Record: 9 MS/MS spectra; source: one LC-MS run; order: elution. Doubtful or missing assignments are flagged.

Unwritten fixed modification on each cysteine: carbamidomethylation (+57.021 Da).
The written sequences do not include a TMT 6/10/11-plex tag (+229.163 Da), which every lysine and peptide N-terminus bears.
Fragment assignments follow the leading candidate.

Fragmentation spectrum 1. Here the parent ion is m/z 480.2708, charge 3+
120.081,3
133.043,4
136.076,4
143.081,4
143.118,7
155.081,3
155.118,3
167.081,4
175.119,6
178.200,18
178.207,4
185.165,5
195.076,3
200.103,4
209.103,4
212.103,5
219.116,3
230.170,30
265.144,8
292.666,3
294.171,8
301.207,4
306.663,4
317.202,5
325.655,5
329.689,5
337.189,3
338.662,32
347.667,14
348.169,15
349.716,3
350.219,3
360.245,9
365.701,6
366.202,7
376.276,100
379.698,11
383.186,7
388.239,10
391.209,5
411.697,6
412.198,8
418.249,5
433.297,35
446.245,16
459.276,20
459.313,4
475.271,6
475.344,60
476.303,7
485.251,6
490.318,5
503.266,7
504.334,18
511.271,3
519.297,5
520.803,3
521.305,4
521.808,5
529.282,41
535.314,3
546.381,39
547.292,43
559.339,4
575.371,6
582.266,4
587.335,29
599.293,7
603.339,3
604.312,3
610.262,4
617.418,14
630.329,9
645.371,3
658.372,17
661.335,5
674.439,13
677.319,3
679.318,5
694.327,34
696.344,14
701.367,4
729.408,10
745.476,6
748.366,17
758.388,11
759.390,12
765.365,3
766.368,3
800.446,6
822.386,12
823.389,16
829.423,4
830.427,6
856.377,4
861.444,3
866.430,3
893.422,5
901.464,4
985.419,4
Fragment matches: no assignments
Top hit: no confident match

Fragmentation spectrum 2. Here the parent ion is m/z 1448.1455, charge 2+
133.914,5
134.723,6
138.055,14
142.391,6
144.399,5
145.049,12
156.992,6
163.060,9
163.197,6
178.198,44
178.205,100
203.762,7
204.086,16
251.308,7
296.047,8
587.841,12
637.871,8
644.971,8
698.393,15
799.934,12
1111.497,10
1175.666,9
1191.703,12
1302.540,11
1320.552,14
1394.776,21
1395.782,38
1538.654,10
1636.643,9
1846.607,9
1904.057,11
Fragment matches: no assignments
Top hit: no reliable match

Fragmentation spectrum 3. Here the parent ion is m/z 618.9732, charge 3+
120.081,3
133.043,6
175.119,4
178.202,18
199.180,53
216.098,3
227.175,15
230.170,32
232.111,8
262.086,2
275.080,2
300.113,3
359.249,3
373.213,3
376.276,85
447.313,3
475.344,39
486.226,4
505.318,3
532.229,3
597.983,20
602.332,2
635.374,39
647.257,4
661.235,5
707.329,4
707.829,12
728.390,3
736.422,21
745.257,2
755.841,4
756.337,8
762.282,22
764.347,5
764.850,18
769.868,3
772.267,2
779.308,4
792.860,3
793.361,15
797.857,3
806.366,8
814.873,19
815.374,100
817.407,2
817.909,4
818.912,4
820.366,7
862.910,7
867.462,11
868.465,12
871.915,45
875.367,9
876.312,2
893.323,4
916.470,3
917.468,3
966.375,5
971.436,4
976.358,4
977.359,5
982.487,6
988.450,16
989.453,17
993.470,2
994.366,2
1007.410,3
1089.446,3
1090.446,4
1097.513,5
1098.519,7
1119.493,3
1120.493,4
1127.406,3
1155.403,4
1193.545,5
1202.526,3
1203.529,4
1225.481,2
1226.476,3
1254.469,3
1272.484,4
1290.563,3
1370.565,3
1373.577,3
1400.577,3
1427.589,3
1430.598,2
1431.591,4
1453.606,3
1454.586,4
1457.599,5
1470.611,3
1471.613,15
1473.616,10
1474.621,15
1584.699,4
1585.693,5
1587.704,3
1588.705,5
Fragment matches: no assignments
Top hit: unknown

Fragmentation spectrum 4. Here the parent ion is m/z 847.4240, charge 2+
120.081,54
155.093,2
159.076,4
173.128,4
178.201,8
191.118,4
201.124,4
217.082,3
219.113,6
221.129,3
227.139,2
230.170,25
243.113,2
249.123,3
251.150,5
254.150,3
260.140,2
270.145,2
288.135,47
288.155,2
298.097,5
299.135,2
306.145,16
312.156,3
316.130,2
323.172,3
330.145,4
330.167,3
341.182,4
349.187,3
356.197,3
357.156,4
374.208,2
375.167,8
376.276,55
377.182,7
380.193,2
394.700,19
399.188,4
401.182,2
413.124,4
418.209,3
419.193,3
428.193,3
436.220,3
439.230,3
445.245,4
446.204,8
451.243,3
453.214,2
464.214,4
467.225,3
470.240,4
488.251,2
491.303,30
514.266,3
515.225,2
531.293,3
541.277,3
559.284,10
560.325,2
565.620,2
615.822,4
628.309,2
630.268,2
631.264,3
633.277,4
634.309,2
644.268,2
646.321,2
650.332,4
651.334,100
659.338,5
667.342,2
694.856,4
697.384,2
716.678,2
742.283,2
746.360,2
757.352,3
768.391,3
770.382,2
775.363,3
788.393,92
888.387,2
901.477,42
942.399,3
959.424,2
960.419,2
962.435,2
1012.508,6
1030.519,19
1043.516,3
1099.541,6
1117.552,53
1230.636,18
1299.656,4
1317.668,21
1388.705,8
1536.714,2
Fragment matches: no assignments
Top hit: none found

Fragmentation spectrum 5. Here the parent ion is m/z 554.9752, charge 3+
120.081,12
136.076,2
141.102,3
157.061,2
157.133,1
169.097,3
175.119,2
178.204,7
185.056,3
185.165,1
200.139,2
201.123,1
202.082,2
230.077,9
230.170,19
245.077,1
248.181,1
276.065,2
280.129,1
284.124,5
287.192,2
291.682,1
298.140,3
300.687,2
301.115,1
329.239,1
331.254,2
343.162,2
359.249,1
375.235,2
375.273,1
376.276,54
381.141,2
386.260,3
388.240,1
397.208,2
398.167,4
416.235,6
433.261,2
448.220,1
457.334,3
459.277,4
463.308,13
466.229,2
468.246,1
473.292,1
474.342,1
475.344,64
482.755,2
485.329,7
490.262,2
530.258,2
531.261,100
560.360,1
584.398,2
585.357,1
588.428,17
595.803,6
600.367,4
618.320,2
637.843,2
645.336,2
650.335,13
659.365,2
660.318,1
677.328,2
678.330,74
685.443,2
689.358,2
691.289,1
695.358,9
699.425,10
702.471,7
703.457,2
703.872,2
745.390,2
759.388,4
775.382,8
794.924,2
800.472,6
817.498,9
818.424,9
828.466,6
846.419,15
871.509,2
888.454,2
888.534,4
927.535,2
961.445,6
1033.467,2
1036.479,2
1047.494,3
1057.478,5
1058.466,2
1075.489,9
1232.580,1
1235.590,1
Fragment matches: no assignments
Top hit: unknown

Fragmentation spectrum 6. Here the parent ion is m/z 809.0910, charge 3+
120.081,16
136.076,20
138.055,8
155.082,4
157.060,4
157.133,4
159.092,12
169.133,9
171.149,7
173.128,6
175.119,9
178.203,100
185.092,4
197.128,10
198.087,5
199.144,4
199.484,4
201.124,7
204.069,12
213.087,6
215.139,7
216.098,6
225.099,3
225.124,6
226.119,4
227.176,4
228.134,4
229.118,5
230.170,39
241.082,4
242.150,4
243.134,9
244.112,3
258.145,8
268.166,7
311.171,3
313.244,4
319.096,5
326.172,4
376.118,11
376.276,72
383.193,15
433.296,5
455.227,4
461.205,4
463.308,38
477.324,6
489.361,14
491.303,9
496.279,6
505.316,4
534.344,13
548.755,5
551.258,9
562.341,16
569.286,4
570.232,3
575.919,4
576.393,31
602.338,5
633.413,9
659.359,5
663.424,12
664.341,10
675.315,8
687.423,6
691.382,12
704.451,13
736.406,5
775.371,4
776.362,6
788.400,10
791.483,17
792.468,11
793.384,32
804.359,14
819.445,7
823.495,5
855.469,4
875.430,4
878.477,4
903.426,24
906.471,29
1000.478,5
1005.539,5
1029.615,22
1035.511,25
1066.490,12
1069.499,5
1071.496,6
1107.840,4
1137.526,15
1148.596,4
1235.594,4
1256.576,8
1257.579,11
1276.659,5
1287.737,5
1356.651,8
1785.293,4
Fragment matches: no assignments
Top hit: unknown

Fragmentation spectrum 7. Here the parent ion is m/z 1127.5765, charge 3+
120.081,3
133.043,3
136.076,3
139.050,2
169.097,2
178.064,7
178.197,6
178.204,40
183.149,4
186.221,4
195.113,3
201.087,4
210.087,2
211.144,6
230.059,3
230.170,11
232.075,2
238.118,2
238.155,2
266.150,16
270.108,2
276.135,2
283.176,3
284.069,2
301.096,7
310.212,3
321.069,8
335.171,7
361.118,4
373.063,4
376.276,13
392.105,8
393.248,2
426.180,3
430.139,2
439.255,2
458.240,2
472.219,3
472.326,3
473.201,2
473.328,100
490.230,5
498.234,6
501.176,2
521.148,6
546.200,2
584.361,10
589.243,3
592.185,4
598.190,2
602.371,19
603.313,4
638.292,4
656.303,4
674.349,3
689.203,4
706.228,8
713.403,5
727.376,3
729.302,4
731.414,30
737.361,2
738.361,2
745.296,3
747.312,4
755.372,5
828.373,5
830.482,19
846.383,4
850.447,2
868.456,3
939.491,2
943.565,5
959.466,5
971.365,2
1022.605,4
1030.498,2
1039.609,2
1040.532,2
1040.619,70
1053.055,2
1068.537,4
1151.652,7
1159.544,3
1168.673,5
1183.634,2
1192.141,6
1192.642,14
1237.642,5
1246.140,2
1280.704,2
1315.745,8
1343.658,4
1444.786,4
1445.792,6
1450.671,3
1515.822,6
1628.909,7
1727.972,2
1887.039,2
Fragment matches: no assignments
Top hit: unassigned

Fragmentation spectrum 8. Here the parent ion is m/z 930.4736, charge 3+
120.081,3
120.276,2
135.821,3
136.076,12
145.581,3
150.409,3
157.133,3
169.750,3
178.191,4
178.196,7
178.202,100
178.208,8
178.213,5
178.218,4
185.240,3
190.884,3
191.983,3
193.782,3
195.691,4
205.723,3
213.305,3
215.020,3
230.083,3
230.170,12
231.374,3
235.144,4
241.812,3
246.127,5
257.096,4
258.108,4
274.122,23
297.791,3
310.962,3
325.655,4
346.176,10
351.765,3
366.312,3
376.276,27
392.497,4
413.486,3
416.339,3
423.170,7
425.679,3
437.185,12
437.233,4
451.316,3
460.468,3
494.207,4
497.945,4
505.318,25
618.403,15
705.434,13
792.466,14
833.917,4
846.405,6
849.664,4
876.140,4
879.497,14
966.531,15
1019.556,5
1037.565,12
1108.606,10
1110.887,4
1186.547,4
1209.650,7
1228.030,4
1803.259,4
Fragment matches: no assignments
Top hit: none found

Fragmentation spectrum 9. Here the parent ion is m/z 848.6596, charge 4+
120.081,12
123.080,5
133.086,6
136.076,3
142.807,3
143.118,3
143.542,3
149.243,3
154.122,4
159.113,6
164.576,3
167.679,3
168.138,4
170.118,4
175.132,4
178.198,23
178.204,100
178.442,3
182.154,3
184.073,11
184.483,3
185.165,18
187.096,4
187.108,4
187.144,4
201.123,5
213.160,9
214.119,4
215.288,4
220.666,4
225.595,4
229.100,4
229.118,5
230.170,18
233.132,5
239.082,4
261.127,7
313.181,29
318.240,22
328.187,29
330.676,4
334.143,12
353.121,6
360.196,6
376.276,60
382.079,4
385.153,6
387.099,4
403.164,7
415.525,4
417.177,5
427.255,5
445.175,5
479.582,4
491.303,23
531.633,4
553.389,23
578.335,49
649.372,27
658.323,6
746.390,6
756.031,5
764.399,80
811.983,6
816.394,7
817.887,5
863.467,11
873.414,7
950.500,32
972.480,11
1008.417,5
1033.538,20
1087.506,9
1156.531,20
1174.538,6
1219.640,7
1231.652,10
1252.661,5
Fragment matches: no assignments
Top hit: none found

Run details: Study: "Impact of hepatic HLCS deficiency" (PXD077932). Origin (species): Mus musculus. Recorded for this sample: run type: fraction series; material: liver; genotype: Hlcs floxed; time: 24 h fasted; tmt mix: eGFP-injected control and iCre-injected Hlcs liver knockout; fraction: 17. enzyme=trypsin. The fragmentation method was HCD, and the measurements were made on Orbitrap Fusion Lumos.